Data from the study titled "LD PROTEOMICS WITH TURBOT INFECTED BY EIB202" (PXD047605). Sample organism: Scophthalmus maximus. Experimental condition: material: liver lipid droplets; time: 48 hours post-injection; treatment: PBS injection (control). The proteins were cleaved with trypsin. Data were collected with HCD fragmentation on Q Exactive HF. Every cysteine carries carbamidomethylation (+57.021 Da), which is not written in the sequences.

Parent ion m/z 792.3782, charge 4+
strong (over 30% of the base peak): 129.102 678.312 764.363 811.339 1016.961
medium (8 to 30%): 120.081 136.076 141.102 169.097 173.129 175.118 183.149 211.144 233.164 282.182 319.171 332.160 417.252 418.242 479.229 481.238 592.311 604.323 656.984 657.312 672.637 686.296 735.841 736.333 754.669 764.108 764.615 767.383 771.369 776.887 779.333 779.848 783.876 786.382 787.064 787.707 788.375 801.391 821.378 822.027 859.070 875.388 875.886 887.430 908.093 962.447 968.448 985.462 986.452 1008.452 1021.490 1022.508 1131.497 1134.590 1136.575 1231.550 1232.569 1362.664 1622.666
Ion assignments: 175.12 (y1 +R), 319.17 (y3 +SG), 418.24 (y4 +V), 604.32 (y5 +W), 767.38 (y6 +Y), 481.24 (y8++ +GH), 811.34 (y14++), 875.39 (y15++ +K), 968.45 (y17++ +SV), 1016.96 (y18++ +P), 678.31 (y18+++), 1131.50 (y20++ +ND), 754.67 (y20+++), 1231.55 (y22++ +TV), 821.38 (y22+++), 859.07 (y23+++ +I), 908.09 (y24+++ +F), 962.45 (y25+++ +Y), 764.11 (y27++++ +PA), 211.14 (b2 +IP), 282.18 (b3 +A), 592.31 (b5 +YF), 1134.59 (b10), 887.43 (y7-NH3), 1008.45 (y18-NH3++), 183.15 (a2), 141.10 (internal PA-CO), 169.10 (internal PA), 332.16 (internal PAY), 479.23 (internal PAYF), 120.08 (imm. F), 136.08 (imm. Y), 764.36 (y27++++ 13C), 764.62 (y27++++ 13C2), 875.89 (y15++ 13C)
Match: IPAYFITVNDPSVKPGEDM[+15.9949]DGHYWVSGR (prob. 99%)
Modifications: oxidation on M19; Monoisotopic mass: 3165.4866 Da; Error: -0.9 ppm; Cleavages seen: 17 of 27; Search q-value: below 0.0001; Precursor neutral mass: 3165.484 Da; Order not fixed by the main ion series: T7-V8, N9-D10, S12-V13, P15-D20, G21-H22, S26-G27